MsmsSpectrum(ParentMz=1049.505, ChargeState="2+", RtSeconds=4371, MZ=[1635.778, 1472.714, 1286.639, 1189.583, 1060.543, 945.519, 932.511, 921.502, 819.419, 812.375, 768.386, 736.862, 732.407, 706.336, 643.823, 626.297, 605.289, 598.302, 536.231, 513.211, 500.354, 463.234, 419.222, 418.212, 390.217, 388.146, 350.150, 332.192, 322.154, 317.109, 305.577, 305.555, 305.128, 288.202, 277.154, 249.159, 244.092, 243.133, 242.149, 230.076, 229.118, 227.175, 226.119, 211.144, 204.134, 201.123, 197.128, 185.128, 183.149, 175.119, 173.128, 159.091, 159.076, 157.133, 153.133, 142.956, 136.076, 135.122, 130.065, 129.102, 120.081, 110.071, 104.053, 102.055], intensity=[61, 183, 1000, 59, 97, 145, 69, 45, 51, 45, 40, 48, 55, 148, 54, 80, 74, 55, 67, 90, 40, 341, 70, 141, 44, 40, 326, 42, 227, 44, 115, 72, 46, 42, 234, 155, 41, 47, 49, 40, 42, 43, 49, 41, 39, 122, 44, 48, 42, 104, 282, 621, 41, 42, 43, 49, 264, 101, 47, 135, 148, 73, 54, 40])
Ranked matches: {"IYWYWPEDNVCELVIR": "high, 99%"}
Theoretical neutral mass: 2097.0030 Da
Bond coverage: 11 of 15
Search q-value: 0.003
Residues whose order the peaks leave open: I1-Y2, N9-V10, C11-E12, L13-V14
Fragment assignments:
- y1, 175.119
- y2, 288.202
- y4, 500.354
- y6, 732.407
- y8, 945.519
- y9, 1060.543
- y10, 1189.583
- y11, 1286.639
- y11++, 643.823
- y12, 1472.714
- y12++, 736.862
- y13, 1635.778
- b2, 277.154
- b3, 463.234
- b4, 626.297
- b5, 812.375
- a2, 249.159
- a4, 598.302
- internal DN, 230.076
- internal EL, 243.133
- internal YW-CO, 322.154
- internal YW, 350.150
- internal YWY, 513.211
- internal WYW, 536.231
- imm E, 102.055
- imm Y, 136.076
- imm W, 159.091

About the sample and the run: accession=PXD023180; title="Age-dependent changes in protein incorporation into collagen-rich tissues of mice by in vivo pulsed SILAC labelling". Sample: Mus musculus. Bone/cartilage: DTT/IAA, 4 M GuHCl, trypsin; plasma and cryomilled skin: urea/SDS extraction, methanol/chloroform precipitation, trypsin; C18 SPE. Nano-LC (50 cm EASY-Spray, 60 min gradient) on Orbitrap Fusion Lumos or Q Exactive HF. Recorded for this sample: treatment: pulsed SILAC heavy lysine diet. Proteins were proteolysed with trypsin. The fragmentation method was HCD.